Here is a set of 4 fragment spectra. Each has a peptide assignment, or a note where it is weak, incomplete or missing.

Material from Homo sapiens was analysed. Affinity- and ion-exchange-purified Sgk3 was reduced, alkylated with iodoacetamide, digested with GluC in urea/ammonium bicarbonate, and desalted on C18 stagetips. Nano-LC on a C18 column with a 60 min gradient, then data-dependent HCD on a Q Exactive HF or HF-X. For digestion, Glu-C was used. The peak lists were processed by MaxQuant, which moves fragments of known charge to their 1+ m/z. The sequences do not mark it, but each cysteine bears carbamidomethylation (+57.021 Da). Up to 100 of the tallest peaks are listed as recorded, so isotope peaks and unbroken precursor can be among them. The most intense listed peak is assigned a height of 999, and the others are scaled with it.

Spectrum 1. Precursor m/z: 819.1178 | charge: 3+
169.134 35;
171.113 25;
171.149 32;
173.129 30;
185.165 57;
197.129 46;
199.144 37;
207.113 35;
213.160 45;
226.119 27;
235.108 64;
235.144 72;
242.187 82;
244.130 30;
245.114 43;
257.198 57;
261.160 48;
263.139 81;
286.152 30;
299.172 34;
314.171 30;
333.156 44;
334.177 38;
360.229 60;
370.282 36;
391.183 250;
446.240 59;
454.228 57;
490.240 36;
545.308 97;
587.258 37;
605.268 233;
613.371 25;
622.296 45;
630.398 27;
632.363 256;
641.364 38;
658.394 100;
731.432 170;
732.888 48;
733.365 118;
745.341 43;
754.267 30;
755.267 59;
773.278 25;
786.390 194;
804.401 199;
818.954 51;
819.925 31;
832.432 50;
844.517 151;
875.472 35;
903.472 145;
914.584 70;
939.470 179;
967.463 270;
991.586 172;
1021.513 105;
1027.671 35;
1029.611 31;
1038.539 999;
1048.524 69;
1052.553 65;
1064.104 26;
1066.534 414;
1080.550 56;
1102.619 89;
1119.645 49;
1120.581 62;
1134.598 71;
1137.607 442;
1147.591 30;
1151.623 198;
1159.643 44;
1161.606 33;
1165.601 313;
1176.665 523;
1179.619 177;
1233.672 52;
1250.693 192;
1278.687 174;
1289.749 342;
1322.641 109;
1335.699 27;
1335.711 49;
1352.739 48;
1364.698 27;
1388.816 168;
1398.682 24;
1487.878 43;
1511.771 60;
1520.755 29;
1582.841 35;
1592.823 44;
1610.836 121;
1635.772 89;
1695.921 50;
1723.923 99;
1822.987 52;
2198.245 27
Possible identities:
1) ERGFDKAYVVLGQFLVLKKDE at M+1 - secure, 99%
Peak labels: 391.183 -> y3; 632.363 -> y5; 731.432 -> y6; 844.517 -> y7; 991.586 -> y8; 1119.645 -> y9; 1176.665 -> y10; 1289.749 -> y11; 1388.816 -> y12; 1487.878 -> y13; 286.152 -> b2; 490.240 -> b4; 605.268 -> b5; 733.365 -> b6; 804.401 -> b7; 967.463 -> b8; 1066.534 -> b9; 1165.601 -> b10; 1278.687 -> b11; 1335.711 -> b12; 1610.836 -> b14; 1723.923 -> b15; 1822.987 -> b16; 1102.619 -> y9-NH3; 1159.643 -> y10-NH3; 587.258 -> b5-H2O; 786.390 -> b7-H2O; 1048.524 -> b9-H2O; 1147.591 -> b10-H2O; 1592.823 -> b14-H2O; 939.470 -> a8; 1038.539 -> a9; 1137.607 -> a10; 1250.693 -> a11; 1582.841 -> a14; 1695.921 -> a15; 171.113 -> internal LG; 171.149 -> internal VV-CO; 185.165 -> internal VL-CO; 199.144 -> internal VV; 207.113 -> internal AY-CO; 213.160 -> internal VL; 235.108 -> internal AY; 235.144 -> internal YV-CO; 242.187 -> internal LK; 244.130 -> internal DK; 257.198 -> internal KK; 261.160 -> internal FL; 263.139 -> internal YV; 299.172 -> internal LGQ; 333.156 -> internal GQF; 334.177 -> internal AYV; 360.229 -> internal FLV; 370.282 -> internal LKK; 446.240 -> internal LGQF

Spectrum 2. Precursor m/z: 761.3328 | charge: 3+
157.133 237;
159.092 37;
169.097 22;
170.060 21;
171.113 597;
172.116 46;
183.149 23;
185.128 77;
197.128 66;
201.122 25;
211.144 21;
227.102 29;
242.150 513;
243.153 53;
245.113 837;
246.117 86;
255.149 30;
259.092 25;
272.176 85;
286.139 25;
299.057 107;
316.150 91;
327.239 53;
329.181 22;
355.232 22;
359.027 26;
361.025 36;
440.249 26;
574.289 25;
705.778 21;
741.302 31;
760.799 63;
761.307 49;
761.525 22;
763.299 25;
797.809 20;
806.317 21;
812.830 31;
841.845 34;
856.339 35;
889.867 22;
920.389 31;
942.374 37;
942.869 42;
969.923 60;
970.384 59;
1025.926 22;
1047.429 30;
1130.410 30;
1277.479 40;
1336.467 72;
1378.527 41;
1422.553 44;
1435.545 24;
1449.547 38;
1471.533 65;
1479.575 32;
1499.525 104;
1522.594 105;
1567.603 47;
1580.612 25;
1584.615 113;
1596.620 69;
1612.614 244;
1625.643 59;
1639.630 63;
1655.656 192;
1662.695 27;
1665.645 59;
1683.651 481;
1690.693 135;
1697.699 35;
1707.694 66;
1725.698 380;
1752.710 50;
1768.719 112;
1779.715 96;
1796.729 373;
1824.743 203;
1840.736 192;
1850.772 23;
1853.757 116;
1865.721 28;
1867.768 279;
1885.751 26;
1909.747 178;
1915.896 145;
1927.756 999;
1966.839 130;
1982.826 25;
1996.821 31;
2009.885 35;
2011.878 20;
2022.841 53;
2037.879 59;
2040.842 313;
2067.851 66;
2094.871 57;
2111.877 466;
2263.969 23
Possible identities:
1) GIAISDTTTTFCGTPEYLAPE, carrying a calcium ion in place of two protons (+37.947 Da) at an undetermined site - probable, 90%
Peak labels: 245.113 -> y2; 316.150 -> y3; 856.339 -> y7; 1422.553 -> y12; 1725.698 -> y15; 1840.736 -> y16; 1927.756 -> y17; 2040.842 -> y18; 2111.877 -> y19; 171.113 -> b2; 242.150 -> b3; 355.232 -> b4; 1690.693 -> b16; 1853.757 -> b17; 1966.839 -> b18; 2037.879 -> b19; 227.102 -> y2-H2O; 574.289 -> y5-H2O; 1707.694 -> y15-H2O; 1909.747 -> y17-H2O; 2022.841 -> y18-H2O; 327.239 -> a4; 1662.695 -> a16; 2009.885 -> a19; 157.133 -> internal IA-CO; 169.097 -> internal AP; 185.128 -> internal IA; 201.122 -> internal IS; 172.116 -> b2 isotope; 243.153 -> b3 isotope; 246.117 -> y2 isotope

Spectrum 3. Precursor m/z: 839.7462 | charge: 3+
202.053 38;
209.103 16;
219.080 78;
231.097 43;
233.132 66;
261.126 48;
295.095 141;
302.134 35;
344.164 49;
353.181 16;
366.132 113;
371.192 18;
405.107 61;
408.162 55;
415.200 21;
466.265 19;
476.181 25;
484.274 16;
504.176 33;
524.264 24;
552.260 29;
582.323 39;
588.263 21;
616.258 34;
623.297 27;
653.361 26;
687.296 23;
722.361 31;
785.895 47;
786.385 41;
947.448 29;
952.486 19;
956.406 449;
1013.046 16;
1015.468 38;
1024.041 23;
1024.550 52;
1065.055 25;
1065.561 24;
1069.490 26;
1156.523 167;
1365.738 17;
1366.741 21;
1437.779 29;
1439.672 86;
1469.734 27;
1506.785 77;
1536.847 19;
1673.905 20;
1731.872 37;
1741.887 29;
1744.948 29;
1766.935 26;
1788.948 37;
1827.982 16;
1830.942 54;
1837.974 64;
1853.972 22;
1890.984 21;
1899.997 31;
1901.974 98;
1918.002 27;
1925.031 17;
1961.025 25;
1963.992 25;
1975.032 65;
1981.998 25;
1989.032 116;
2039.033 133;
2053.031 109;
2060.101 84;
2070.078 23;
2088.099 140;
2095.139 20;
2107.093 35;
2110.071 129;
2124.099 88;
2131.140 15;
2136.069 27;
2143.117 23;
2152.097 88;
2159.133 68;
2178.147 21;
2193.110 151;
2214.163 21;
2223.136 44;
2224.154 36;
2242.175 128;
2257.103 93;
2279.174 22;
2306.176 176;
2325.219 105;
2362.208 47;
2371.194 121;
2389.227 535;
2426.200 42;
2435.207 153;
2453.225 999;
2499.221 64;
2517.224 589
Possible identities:
1) MLM[+31.9898]AHAVTQLANRTPGKEAVAM[+15.9949]E - uncertain, 60%
2) M[+31.9898]LMAHAVTQLANRTPGKEAVAM[+15.9949]E - outside chance, 25%
Same sequence; the site is what is uncertain.
Peak labels (first sequence): 295.095 -> y2; 366.132 -> y3; 947.448 -> y9; 1731.872 -> y16; 1830.942 -> y17; 1901.974 -> y18; 2039.033 -> y19; 2110.071 -> y20; 408.162 -> b3; 616.258 -> b5; 687.296 -> b6; 1015.468 -> b9; 1469.734 -> b13; 785.895 -> b14 2+; 1981.998 -> b18; 2053.031 -> b19; 2152.097 -> b20; 2223.136 -> b21; 231.097 -> y2-CH4SO; 302.134 -> y3-CH4SO; 1766.935 -> y17-CH4SO; 1837.974 -> y18-CH4SO; 1975.032 -> y19-CH4SO; 1963.992 -> b18-H2O; 2306.176 -> b22-CH4SO; 588.263 -> a5; 2124.099 -> a20; 2517.224 -> precursor; 2224.154 -> b21 isotope

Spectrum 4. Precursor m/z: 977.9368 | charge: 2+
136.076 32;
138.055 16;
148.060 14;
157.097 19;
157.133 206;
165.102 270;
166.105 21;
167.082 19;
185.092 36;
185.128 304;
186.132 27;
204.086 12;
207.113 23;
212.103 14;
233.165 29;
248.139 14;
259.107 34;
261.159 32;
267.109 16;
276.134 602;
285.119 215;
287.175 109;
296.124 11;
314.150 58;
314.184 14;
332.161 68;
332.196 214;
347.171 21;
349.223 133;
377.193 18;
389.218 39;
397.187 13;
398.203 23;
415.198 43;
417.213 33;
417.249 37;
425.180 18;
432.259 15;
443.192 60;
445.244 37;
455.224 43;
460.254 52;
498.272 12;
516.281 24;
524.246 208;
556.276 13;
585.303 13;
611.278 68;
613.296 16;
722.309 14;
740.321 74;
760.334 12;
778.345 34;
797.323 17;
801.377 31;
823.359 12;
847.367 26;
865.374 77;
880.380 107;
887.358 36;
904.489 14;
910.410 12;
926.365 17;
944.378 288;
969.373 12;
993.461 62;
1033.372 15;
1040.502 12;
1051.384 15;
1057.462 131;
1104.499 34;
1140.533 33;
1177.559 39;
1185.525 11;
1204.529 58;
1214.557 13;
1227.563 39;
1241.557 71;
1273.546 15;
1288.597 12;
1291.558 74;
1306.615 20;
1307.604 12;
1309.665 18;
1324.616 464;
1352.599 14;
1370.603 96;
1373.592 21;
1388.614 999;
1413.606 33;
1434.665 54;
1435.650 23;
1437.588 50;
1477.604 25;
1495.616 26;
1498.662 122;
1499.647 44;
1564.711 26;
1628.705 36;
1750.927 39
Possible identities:
1) ALFQPSFLGM[+31.9898]ESCGIHE - probable, 90%
Peak labels: 148.060 -> y1; 285.119 -> y2; 398.203 -> y3; 455.224 -> y4; 1051.384 -> y9; 1495.616 -> y13; 185.128 -> b2; 332.196 -> b3; 460.254 -> b4; 904.489 -> b8; 267.109 -> y2-H2O; 1033.372 -> y9-H2O; 1477.604 -> y13-H2O; 314.184 -> b3-H2O; 157.133 -> a2; 432.259 -> a4; 186.132 -> b2 isotope